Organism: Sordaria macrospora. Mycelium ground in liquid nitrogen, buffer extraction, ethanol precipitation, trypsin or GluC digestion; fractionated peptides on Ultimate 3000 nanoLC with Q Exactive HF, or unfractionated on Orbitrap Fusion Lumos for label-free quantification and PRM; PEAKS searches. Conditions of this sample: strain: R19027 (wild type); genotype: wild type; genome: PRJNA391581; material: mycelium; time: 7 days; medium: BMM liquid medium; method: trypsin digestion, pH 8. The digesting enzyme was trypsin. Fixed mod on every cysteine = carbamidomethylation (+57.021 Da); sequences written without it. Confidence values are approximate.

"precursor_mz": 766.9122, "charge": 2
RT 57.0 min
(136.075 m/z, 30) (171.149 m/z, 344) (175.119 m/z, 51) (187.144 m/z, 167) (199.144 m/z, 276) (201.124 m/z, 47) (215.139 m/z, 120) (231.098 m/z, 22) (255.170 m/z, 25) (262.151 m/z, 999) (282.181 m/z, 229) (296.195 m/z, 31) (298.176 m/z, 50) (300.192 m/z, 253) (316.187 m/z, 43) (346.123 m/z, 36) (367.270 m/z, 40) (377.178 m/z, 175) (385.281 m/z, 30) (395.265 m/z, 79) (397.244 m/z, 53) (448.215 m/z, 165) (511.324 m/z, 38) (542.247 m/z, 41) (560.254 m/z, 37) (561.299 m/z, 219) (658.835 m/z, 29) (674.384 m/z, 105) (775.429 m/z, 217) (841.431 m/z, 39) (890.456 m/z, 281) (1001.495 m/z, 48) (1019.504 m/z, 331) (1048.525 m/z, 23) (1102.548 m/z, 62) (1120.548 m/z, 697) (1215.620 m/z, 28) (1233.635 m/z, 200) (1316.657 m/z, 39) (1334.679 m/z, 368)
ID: VVTLTEDTILAN(+0.98)SR (confidence 0.99)
Modifications: deamidation on N12
Molecular formula: C65H113N17O25
Error: +0.3 ppm
Intensity explained: 93%
Bond coverage: 12 of 13
Protein's organism: Sordaria macrospora
Observed mass: 1531.810 Da
Identified fragments: 175.119 is y1, 262.151 is y2, 377.178 is y3, 448.215 is y4, 561.299 is y5, 674.384 is y6, 775.429 is y7, 890.456 is y8, 1019.504 is y9, 1120.548 is y10, 1233.635 is y11, 1334.679 is y12, 199.144 is b2, 300.192 is b3, 1001.495 is y9-H2O, 1215.620 is y11-H2O, 1316.657 is y12-H2O, 658.835 is y12-H2O++, 282.181 is b3-H2O, 395.265 is b4-H2O, 841.431 is b8-H2O, 171.149 is a2, 187.144 is int(TL-CO), 201.124 is int(VT), 215.139 is int(TL), 231.098 is int(TE), 298.176 is int(TLT-H2O), 316.187 is int(TLT), 346.123 is int(TED)